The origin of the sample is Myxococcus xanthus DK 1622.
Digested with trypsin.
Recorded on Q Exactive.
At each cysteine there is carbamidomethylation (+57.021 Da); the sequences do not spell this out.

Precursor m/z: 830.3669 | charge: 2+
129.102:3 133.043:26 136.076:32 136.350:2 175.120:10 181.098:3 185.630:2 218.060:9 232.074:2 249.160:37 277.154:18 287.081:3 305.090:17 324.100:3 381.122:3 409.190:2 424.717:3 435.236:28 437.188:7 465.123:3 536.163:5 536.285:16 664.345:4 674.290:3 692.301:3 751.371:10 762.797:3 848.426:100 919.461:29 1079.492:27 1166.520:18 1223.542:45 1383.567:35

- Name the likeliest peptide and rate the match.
  LYCGSCAPSGATPYR, probability 99%

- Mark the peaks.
  immonium C(cam) 133.043; immonium Y 136.076; y1 175.120; int CG 218.060; int CA 232.074; a2 249.160; b2 277.154; int CGS-18 287.081; int CGS 305.090; int YC 324.100; int YCG 381.122; a3 409.190; y8^2 424.717; y3 435.236; b3 437.188; int CGSC 465.123; y4 536.285; y6 664.345; y13^2 692.301; y7 751.371; y8 848.426; y9 919.461; y10 1079.492; y11 1166.520; y12 1223.542; y13 1383.567

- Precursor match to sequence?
  The calculated m/z equals 830.3663; accordingly, the error equals +0.7 ppm.